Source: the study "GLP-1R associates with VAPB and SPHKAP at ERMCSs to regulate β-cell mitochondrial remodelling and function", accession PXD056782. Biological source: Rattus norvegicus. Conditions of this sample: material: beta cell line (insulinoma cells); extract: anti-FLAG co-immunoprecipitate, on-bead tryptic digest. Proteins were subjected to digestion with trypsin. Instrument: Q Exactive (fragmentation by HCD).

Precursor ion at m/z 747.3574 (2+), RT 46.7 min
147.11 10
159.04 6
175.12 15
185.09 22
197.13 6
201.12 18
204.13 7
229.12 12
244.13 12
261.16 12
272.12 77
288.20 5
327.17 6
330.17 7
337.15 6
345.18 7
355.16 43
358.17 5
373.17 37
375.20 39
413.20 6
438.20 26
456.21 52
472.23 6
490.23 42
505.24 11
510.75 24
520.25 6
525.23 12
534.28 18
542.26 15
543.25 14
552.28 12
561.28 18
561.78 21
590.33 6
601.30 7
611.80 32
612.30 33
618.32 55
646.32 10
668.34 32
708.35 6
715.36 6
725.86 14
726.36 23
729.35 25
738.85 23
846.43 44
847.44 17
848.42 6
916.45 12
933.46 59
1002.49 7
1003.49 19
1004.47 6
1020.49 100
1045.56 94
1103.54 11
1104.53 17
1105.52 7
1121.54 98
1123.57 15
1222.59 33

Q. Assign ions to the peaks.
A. 147.11 y1, 159.04 b1, 201.12 internal VE-CO, 204.13 y2, 229.12 internal VE, 244.13 a2, 261.16 y3, 272.12 b2, 345.18 a3, 355.16 b3-H2O, 358.17 y4-NH3, 373.17 b3, 375.20 y4, 456.21 b4-H2O, 490.23 y5, 510.75 y10++, 543.25 b5-H2O, 561.28 y11++, 561.78 y11++ isotope, 601.30 y6-NH3, 611.80 y12++, 612.30 y12++ isotope, 618.32 y6, 668.34 y13++, 729.35 b7-H2O, 738.85 precursor-NH3++, 846.43 y8, 916.45 y9-NH3, 933.46 y9, 1002.49 y10-H2O, 1004.47 b9, 1020.49 y10, 1103.54 y11-H2O, 1121.54 y11, 1222.59 y12

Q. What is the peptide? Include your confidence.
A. [+43.0058]-DLTTSSVEKDNGGK (90%)

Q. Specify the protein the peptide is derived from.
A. Microtubule-associated protein 1B (Map1b, P15205), residues 1843 to 1856.